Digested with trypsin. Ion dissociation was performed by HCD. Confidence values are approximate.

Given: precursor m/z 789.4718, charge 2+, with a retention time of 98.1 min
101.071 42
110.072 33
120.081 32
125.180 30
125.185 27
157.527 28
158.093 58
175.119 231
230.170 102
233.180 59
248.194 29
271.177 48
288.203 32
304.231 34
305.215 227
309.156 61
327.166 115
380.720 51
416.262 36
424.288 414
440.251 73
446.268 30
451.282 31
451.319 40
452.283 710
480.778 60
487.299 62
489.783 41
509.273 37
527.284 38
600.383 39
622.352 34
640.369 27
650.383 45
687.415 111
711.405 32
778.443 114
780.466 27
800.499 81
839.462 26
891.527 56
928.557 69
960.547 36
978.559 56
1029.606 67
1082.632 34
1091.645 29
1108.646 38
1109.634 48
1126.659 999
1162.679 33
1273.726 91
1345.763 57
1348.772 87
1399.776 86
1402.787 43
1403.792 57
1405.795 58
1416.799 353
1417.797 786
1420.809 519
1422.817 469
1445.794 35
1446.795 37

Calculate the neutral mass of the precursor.
1576.929 Da, where the mass equals 2 times (m/z − 1.00728).

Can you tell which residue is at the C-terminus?
Arginine, symbol R.

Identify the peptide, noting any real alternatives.
[TMTpro]-FPTQISLAQLR, very high, 99%

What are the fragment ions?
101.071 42 imm Q
110.072 33 n/a
120.081 32 imm F
125.180 30 n/a
125.185 27 n/a
157.527 28 n/a
158.093 58 y1-17
175.119 231 y1
230.170 102 n/a
233.180 59 n/a
248.194 29 n/a
271.177 48 y2-17
288.203 32 y2
304.231 34 n/a
305.215 227 cleaved tag
309.156 61 internal PTQ-18
327.166 115 internal PTQ
380.720 51 n/a
416.262 36 y3
424.288 414 a1
440.251 73 internal PTQI
446.268 30 n/a
451.282 31 n/a
451.319 40 n/a
452.283 710 b1
480.778 60 n/a
487.299 62 y4
489.783 41 n/a
509.273 37 n/a
527.284 38 internal PTQIS
600.383 39 y5
622.352 34 n/a
640.369 27 internal PTQISL
650.383 45 b3
687.415 111 y6
711.405 32 n/a
778.443 114 b4
780.466 27 precursor-18^2
800.499 81 y7
839.462 26 n/a
891.527 56 b5
928.557 69 y8
960.547 36 b6-18
978.559 56 b6
1029.606 67 y9
1082.632 34 n/a
1091.645 29 b7
1108.646 38 y10-18
1109.634 48 y10-17
1126.659 999 y10
1162.679 33 b8
1273.726 91 n/a
1345.763 57 n/a
1348.772 87 n/a
1399.776 86 n/a
1402.787 43 n/a
1403.792 57 n/a
1405.795 58 n/a
1416.799 353 n/a
1417.797 786 n/a
1420.809 519 n/a
1422.817 469 n/a
1445.794 35 n/a
1446.795 37 n/a

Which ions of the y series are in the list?
y1, y2, y3, y4, y5, y6, y7, y8, y9 and y10.

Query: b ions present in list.
b1, b3, b4, b5, b6, b7 and b8.

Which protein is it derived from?
Transcription intermediary factor 1-alpha (TRIM24, O15164, Homo sapiens), residues 459 to 469.